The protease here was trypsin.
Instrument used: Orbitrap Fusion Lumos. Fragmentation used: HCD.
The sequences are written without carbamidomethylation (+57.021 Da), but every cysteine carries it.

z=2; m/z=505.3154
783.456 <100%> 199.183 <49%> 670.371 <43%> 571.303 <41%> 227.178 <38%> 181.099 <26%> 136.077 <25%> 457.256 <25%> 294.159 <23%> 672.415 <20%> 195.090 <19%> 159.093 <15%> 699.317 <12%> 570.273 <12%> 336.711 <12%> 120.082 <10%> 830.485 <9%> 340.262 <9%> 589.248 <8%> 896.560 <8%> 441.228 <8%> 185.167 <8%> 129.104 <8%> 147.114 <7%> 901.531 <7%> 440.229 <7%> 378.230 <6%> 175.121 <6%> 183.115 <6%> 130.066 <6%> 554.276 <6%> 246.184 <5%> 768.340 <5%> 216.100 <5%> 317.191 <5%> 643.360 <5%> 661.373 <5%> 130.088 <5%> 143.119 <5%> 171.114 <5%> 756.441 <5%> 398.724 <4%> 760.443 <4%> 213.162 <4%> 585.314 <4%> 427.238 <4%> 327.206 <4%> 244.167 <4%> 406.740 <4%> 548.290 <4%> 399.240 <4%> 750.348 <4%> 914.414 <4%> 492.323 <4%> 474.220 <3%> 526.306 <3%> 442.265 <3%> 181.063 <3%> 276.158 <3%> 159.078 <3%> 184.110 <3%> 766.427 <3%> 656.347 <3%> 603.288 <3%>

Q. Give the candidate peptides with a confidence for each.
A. IILVNPANR [0.99]

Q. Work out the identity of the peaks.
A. y1 at 175.12, internal-LV-CO at 185.17, a2 at 199.18, internal-LV at 213.16, b2 at 227.18, internal-LVN at 327.21, b3 at 340.26, y4-NH3 at 440.23, y4 at 457.26, y5-NH3 at 554.28, y5 at 571.30, y6 at 670.37, y7-NH3 at 766.43, y7 at 783.46

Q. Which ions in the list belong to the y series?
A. y1, y4, y5, y6 and y7.

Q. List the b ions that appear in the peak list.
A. b2 and b3.